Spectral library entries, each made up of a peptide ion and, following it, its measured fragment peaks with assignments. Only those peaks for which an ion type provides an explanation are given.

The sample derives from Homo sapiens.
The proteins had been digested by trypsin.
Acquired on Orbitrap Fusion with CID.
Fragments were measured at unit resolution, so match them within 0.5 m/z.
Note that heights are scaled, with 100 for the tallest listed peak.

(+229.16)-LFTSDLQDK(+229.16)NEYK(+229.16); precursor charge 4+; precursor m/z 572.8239
```text
[875.68,31] <b11++>,
[793.33,67] <b5>,
[782.25,17] <y4>,
[754.14,72] <b9++>,
[692.16,54] <y7++>,
[678.32,7] <b4>,
[668.34,13] <y3>,
[628.22,73] <y6++>,
[591.34,12] <b3>,
[540.41,30] <y2 isotope>,
[539.36,100] <y2>,
[490.40,11] <b2>,
[454.09,57] <b6++>,
[377.31,14] <y1 isotope>,
[376.33,68] <y1>
```
Probability: 99%

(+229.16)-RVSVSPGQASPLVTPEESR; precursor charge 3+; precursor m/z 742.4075
```text
[1027.59,100] <y9>,
[1026.18,13] <b18++>,
[930.47,13] <y8>,
[855.32,25] <b6>,
[817.36,29] <y7>,
[804.89,24] <b14++>,
[758.30,12] <b5>,
[754.70,22] <b13++>,
[730.49,68] <a5>,
[718.24,48] <y6>,
[705.09,43] <b12++>,
[685.96,49] <y13++>,
[617.31,34] <y5>,
[600.03,100] <b10++>,
[591.00,26] <b10-H2O++>,
[556.59,50] <b9++>,
[520.88,50] <b8++>,
[514.31,15] <y9++>
```
Probability: 99%